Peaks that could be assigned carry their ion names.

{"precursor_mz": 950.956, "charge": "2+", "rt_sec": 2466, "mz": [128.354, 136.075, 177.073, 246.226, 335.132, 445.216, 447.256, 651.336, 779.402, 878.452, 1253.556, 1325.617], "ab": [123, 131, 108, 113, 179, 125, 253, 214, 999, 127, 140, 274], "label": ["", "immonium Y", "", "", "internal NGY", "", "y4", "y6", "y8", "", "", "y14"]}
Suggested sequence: AAVNGYSGSDTVGAGFTQAK
How sure: low
Alternative assignments: nothing close
Measured neutral mass: 1899.897 Da

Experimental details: This one is from Homo sapiens. The study asks whether proteolytic degradation of podocyte cytoskeletal proteins in kidneys donated after brain death relates to post-transplant graft dysfunction. Pooled donor kidney biopsies from suboptimal and good outcome groups were separated by SDS-PAGE, and gel lanes were cut into slices for protein topography and migration analysis (PROTOMAP). Each pool was run in two aliquot lanes. Protein digestion was performed with trypsin. Instrument | Q Exactive HF.